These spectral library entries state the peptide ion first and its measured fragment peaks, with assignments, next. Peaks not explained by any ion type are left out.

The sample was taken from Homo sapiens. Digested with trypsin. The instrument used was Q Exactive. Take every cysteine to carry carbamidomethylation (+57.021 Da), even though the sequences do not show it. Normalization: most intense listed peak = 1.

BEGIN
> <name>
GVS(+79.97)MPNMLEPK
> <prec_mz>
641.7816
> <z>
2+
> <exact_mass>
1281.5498
M/Z|Abundance|ion
129.1024|0.418|a2
157.0968|0.053|b2
212.1031|0.110|PN internal
226.1181|0.574|b3-H3PO4
244.1650|0.521|y2
324.0956|0.119|b3
343.1433|0.295|MPN internal
355.1987|0.192|y3-H2O
414.7166|0.216|y7(2+)
585.2711|0.378|PNMLE internal
731.3731|0.099|y6
828.4265|1.000|y7
END
Posterior probability: 99%

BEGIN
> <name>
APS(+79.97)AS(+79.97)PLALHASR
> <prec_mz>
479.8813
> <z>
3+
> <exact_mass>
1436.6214
M/Z|Abundance|ion
141.1016|0.194|a2
175.1196|0.282|y1
235.6265|0.377|y4(2+)
333.1874|0.783|y3
432.7576|0.418|y8(2+)
467.2710|0.279|y9-H3PO4(2+)
470.2479|1.000|y4
583.3299|0.257|y5
654.3680|0.428|y6
864.5037|0.325|y8
END
Posterior probability: 99%

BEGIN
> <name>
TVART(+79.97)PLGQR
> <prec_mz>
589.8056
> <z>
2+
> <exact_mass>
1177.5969
M/Z|Abundance|ion
173.1288|0.093|a2
175.1194|0.084|y1
201.1238|0.034|b2
360.2006|0.028|y3
428.2647|0.013|b4
511.3000|0.157|b5-H3PO4
540.8189|1.000|precursor-H3PO4(2+)
570.3374|0.223|y5
580.8063|0.016|precursor-H2O(2+)
609.2737|0.016|b5
653.3745|0.034|y6-H3PO4
906.5195|0.027|b9-H3PO4
END
Posterior probability: 99%

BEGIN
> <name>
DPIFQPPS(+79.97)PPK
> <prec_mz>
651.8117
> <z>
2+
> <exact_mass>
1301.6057
M/Z|Abundance|ion
120.0807|0.241|imm(F)
147.1120|0.180|y1
211.1436|0.168|PI internal
213.0867|0.333|b2
244.1663|0.258|y2
326.1706|0.366|b3
341.2174|0.318|y3
410.2374|0.389|y4-H3PO4
473.2357|0.335|b4
702.3224|1.000|y6
END
Posterior probability: 99%